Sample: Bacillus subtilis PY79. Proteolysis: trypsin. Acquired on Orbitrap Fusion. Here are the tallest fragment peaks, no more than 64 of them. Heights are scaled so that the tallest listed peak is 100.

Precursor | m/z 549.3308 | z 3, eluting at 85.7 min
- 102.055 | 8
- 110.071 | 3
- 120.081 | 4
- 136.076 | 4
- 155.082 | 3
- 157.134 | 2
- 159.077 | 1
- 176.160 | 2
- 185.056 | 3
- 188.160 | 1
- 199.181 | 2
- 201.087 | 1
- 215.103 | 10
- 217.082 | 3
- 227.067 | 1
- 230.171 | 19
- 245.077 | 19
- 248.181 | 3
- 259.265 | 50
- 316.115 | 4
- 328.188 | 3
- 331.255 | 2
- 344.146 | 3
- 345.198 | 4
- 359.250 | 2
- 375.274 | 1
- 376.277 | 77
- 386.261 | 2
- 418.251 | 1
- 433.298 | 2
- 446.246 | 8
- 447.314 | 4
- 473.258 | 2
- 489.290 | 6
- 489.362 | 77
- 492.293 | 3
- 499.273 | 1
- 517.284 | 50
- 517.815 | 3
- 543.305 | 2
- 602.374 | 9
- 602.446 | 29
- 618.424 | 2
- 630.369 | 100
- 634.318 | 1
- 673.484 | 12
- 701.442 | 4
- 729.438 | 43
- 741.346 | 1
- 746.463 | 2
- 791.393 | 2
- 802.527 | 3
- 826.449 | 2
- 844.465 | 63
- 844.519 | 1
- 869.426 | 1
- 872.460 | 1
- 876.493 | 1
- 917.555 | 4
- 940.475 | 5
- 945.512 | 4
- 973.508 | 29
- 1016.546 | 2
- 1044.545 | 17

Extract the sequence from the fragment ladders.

From precursor m/z 549.3308 and charge 3+, the neutral mass comes to 1644.971 Da.

y series read C-terminus first; origin at water plus a proton (19.018):
y1 376.277: +357.259 = K(+229.16)
y2 489.362: +113.085 = L/I
y3 602.446: +113.084 = L/I
y4 673.484: +71.038 = A
y5 802.527: +129.043 = E
y6 917.555: +115.028 = D
From the final y ion to the whole peptide (MH+): 728.42 = a stretch that the mass alone does not identify

Start at 1.007 (a proton) and follow the b series from the N-terminus:
b1 345.198: +344.191 = D with the terminal +229.16
b2 446.246: +101.048 = T
b3 517.284: +71.038 = A
b4 630.369: +113.085 = L/I
b5 729.438: +99.069 = V
b6 844.465: +115.027 = D
b7 973.508: +129.043 = E
b8 1044.545: +71.037 = A
Last b ion to whole peptide (MH+, less water): 583.42 = a stretch that the mass alone does not identify

The match is (+229.16)-DTALVDEALLK(+229.16) (calculated mass 1644.970 Da). The steps do not tell L from I, so the letters chosen there are not shown by the ladders.

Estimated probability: 99%
Peak labels: 630.369 [b4], 489.362 [y2], 376.277 [y1], 844.465 [b6], 517.284 [b3], 729.438 [b5], 602.446 [y3], 973.508 [b7], 230.171 [tag ion], 245.077 [int. DE], 1044.545 [b8], 673.484 [y4], 215.103 [int. VD], 602.374 [a4], 102.055 [immonium E], 446.246 [b2], 489.290 [a3], 345.198 [b1], 917.555 [y6], 701.442 [a5], 945.512 [a7], 316.115 [int. DEA], 217.082 [int. DE-CO], 328.188 [int. LVD], 802.527 [y5], 344.146 [int. VDE], 1016.546 [a8], 826.449 [b6-H2O], 359.250 [y1-NH3], 499.273 [b3-H2O], 418.251 [a2], 227.067 [int. DE-H2O], 201.087 [int. EA]